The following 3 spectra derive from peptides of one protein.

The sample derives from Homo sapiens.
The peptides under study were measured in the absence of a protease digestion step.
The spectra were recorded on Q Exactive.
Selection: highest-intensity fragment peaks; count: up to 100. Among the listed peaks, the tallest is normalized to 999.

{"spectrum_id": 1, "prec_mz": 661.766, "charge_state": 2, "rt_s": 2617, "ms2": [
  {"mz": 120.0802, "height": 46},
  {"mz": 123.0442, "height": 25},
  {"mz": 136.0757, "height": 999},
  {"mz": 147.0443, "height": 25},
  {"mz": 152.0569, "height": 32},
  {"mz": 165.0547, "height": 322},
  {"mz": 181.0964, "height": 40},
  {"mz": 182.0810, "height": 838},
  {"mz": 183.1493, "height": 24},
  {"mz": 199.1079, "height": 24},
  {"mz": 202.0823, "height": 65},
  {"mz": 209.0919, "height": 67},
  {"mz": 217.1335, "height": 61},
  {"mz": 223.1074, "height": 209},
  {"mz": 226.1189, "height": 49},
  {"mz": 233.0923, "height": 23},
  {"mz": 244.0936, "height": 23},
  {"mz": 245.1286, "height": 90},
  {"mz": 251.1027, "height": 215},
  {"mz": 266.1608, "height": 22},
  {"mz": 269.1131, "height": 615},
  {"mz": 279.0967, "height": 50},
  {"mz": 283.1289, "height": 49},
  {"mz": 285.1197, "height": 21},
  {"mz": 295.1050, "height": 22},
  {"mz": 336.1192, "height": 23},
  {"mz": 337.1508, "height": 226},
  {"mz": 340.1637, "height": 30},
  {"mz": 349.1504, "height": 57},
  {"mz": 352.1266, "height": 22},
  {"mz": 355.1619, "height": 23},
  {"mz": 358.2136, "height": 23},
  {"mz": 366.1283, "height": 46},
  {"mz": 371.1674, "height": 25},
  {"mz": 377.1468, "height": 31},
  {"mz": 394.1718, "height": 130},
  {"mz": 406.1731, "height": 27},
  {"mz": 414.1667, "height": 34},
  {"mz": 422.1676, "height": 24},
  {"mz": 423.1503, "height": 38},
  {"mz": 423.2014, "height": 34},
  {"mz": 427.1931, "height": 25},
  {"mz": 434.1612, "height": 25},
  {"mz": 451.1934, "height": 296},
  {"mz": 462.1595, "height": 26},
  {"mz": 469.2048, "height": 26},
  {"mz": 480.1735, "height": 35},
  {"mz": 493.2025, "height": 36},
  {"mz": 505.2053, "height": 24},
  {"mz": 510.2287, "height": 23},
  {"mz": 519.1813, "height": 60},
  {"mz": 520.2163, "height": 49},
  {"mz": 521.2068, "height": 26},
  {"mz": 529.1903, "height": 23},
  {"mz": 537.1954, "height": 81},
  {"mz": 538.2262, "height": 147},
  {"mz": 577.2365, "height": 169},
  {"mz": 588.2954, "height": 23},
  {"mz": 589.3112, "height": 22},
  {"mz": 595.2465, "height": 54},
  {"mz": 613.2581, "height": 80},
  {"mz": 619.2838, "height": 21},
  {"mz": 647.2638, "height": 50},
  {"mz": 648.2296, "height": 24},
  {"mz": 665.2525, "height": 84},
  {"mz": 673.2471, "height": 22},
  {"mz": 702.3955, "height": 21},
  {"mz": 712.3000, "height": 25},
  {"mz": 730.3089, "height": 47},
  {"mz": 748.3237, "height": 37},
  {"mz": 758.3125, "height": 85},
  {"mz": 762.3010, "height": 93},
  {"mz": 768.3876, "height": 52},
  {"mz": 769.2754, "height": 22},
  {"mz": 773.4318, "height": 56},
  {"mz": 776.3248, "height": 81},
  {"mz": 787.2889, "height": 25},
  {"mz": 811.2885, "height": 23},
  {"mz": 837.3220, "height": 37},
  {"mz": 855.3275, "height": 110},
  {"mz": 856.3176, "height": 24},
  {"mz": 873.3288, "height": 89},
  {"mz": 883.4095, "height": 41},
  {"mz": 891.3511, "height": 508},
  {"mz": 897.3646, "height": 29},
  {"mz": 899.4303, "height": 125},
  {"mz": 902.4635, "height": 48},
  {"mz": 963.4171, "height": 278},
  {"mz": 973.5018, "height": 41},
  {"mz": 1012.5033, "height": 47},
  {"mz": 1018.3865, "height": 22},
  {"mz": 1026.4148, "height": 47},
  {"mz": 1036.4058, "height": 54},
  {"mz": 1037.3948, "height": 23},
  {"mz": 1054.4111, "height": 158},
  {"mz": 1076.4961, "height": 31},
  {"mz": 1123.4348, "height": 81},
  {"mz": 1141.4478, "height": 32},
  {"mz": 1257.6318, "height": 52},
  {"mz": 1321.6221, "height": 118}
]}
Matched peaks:
imm. Y: 136.08
y1: 182.08
a2: 199.11
internal GGS: 202.08
b2-H2O: 209.09
internal PQ: 226.12
y2-H2O: 251.10
y2: 269.11
internal YD: 279.10
internal GYD: 336.12
b3-H2O: 337.15
internal PQGG: 340.16
b3: 355.16
internal DYS: 366.13
b4-H2O: 394.17
y3-H2O: 414.17
internal SGYD: 423.15
internal PQGGS: 427.19
b5-H2O: 451.19
b5: 469.20
y4-H2O: 529.19
b6-H2O: 538.23
b7-H2O: 595.25
b7: 613.26
a8: 748.32
b8-H2O: 758.31
b8: 776.32
b9-H2O: 873.33
b9: 891.35
a10: 1026.41
b10-H2O: 1036.41
b10-NH3: 1037.39
b10: 1054.41
b11-H2O: 1123.43
b11: 1141.45
Suggested sequence: EPQGGSGYDYSY
Probability correct: 0.99
Competing matches: nothing close

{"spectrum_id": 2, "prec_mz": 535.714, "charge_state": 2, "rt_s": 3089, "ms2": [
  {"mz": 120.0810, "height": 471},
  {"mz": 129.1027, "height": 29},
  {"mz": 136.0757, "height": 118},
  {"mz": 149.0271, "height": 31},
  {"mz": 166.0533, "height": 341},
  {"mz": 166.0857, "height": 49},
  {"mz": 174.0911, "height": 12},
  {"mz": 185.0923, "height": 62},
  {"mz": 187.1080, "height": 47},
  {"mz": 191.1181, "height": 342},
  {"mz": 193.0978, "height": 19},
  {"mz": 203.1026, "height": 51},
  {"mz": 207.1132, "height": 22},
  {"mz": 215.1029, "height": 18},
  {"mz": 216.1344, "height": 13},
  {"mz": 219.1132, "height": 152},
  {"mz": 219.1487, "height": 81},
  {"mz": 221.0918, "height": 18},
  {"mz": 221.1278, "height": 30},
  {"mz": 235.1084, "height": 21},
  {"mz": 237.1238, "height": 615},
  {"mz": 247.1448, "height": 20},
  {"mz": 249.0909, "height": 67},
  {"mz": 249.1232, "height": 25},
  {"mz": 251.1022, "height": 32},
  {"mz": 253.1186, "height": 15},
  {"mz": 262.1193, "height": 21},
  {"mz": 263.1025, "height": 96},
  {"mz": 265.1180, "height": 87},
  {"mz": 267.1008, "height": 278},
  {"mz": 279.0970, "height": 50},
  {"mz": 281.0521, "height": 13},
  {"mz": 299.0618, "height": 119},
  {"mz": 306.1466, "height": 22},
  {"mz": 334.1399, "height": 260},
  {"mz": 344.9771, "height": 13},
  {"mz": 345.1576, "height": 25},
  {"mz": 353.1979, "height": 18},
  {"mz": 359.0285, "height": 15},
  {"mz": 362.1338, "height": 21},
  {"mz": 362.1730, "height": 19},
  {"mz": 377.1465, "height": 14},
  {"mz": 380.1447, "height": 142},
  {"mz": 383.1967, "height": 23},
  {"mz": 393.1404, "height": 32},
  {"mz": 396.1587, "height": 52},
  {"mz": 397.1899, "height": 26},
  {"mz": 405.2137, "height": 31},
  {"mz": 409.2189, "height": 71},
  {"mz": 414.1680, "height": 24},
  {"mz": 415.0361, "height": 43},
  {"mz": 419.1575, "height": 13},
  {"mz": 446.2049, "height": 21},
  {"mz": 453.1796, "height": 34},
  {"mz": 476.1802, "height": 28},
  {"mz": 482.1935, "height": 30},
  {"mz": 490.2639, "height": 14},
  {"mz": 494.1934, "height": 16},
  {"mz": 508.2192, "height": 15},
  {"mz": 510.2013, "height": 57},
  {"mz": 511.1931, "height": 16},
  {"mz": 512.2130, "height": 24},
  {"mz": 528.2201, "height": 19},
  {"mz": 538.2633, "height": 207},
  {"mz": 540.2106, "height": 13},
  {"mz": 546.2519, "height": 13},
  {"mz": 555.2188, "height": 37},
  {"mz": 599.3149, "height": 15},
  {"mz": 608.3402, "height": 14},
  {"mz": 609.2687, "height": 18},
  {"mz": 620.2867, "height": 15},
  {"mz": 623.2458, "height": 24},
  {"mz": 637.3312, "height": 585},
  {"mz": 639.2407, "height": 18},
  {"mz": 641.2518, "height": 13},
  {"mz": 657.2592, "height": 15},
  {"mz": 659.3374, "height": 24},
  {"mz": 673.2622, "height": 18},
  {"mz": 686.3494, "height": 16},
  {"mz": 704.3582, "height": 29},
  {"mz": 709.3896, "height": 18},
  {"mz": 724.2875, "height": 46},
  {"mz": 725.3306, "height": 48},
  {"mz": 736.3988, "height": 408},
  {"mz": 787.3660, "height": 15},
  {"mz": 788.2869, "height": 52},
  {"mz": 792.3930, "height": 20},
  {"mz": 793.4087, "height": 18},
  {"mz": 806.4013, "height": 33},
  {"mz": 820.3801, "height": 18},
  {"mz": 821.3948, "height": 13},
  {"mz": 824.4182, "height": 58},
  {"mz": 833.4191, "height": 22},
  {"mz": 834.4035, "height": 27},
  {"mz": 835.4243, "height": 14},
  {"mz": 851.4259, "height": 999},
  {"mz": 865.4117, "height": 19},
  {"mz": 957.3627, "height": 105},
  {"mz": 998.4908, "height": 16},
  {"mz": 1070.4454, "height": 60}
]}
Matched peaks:
imm. F: 120.08
imm. Y: 136.08
y1: 166.05
y2-CH4SO: 203.10
a2: 237.12
y2-H2O: 249.09
internal GGF: 262.12
b2: 265.12
y2: 267.10
internal GFT: 306.15
b3-H2O: 362.13
b3: 380.14
internal DYGG: 393.14
y3-H2O: 396.16
y3: 414.17
y4-H2O: 453.18
y5-H2O: 510.20
b6-H2O: 639.24
y6-H2O: 673.26
y7-H2O: 788.29
Suggested sequence: TYDYGGFTM[Oxidation]
Probability correct: 0.99
Competing matches: nothing close
Probably co-isolated: AFDVVERSF, charge 2, m/z 535.27; its peaks: y1 166.09, b2 219.11, y2 253.12, b3 334.14, y3 409.22, y4 538.26, y5 637.33, y6 736.40, y7 851.43, y8 998.49

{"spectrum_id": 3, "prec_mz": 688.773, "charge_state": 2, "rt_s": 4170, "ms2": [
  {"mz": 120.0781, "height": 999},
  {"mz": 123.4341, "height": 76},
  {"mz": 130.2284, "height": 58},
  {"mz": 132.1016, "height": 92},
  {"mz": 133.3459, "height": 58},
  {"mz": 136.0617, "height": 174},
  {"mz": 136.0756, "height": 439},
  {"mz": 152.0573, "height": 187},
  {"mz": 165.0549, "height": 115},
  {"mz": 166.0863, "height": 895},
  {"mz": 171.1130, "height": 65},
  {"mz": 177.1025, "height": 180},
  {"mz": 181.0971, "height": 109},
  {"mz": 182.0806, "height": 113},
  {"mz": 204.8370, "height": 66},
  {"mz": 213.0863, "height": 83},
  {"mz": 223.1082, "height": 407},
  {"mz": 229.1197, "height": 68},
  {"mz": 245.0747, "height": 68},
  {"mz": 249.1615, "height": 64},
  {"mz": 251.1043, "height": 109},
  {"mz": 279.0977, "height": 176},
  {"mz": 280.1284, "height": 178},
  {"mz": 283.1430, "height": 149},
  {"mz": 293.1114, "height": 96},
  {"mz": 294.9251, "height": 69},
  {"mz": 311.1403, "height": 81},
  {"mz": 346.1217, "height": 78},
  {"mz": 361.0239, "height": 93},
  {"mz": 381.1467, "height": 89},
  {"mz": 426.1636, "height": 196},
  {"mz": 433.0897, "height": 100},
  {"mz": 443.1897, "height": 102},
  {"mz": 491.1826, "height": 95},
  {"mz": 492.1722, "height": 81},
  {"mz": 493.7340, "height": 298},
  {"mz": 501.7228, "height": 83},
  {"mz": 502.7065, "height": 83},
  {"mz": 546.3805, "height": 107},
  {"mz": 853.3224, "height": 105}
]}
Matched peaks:
imm. F: 120.08
imm. Y: 136.08
y1: 166.09
y2: 223.11
internal DE: 245.07
internal YD-CO: 251.10
internal YD: 279.10
y3: 280.13
a2: 283.14
b2: 311.14
internal DET: 346.12
b3: 426.16
y4: 443.19
Suggested sequence: FYDETYDYGGF
Probability correct: 0.99
Competing matches: nothing close

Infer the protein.
Heterogeneous nuclear ribonucleoprotein K (HNRNPK, P61978).

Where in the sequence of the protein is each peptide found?
FYDETYDYGGF (229-239), TYDYGGFTM (233-241), EPQGGSGYDYSY (362-373).

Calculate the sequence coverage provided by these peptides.
5%, that is 25 of 463 residues.